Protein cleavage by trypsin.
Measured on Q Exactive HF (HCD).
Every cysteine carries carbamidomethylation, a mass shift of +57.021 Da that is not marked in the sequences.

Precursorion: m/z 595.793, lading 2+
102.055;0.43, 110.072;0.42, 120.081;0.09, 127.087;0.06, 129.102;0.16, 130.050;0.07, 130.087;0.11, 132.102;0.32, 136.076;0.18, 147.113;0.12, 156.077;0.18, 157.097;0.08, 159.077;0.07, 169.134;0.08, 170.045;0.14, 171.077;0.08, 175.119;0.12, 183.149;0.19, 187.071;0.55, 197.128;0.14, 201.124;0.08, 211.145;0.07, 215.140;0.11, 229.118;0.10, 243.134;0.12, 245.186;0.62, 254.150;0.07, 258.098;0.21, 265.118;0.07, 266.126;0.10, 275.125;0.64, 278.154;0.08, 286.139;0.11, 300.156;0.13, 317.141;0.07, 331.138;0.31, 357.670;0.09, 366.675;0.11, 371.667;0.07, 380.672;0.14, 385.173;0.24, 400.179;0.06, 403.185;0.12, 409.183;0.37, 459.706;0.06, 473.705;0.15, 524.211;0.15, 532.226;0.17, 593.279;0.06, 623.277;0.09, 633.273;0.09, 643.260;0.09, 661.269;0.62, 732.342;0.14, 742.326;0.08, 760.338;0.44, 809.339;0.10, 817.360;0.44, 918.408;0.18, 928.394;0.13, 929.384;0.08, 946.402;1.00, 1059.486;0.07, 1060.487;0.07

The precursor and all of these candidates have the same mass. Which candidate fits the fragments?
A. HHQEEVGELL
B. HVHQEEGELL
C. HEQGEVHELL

HHQEEVGELL, listed as A.

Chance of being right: 99%
Annotated peaks:
Imm-E 102.055
Imm-H 110.072
int. VG-CO 129.102
y1+ 132.102
int. VG 157.097
int. GE-CO 159.077
int. GE 187.071
int. EV-CO 201.124
int. EL-CO 215.140
int. EV 229.118
int. EL 243.134
y2+ 245.186
int. HQ 266.126
b2+ 275.125
int. EVG 286.139
int. GEL 300.156
b5++ 331.138
b6-H2O++ 371.667
b6++ 380.672
b3-H2O+ 385.173
b7-H2O++ 400.179
b3+ 403.185
b7++ 409.183
b8++ 473.705
int. HQEE 524.211
b4+ 532.226
a5+ 633.273
b5-H2O+ 643.260
b5+ 661.269
a6+ 732.342
b6-H2O+ 742.326
b6+ 760.338
b7+ 817.360
a8+ 918.408
b8-H2O+ 928.394
b8+ 946.402
b9+ 1059.486
b9+ isotope 1060.487